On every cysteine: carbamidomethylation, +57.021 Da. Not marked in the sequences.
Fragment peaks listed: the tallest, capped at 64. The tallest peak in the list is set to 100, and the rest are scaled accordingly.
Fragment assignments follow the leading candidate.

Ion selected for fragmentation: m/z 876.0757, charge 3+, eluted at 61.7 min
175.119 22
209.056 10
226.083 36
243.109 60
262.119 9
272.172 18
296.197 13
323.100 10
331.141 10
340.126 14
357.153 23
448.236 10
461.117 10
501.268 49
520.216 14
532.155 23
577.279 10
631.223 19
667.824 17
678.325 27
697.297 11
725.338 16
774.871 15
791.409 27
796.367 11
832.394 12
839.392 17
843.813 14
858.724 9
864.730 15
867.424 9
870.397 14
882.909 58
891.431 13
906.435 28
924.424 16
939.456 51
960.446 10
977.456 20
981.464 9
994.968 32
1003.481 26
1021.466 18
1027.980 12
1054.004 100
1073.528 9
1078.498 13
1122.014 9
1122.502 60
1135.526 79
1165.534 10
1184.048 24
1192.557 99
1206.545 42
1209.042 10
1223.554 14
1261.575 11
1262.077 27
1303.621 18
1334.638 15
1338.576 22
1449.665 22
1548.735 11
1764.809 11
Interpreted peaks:
mz,ion
175.119,y1
448.236,y3
577.279,y4
678.325,y5
791.409,y6
906.435,y7
1021.466,y8
1206.545,y10
1334.638,y11
667.824,y11++
1449.665,y12
725.338,y12++
1548.735,y13
774.871,y13++
839.392,y14++
1764.809,y15
882.909,y15++
939.456,y16++
1003.481,y17++
1054.004,y18++
1192.557,y20++
243.109,b2
357.153,b3
520.216,b4
994.968,y17-NH3++
1184.048,y20-NH3++
226.083,b2-NH3
340.126,b3-NH3
870.397,parent-NH3+++
Peptide: NQNYTQLSEVDKANDDLTECIR
Probability correct: 99%
Modified residues: only the fixed ones
Formula: C107H172N32O43S
Error: +2.9 ppm
Cleavages seen: 18 of 21
Observed mass: 2625.205 Da

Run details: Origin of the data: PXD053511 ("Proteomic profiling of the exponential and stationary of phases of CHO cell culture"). Origin (species): Cricetulus griseus. Sample details: strain: CHO-K1GS (non-antibody producing); material: cell pellet; medium: CD FortiCHO with 4 mM L-glutamine; treatment: cycloheximide before harvest; dose: 100 µg/ml for 5 min; time: 96 h (exponential phase). Proteins were proteolysed with trypsin. Tandem mass spectra were obtained on Orbitrap Eclipse by means of HCD fragmentation.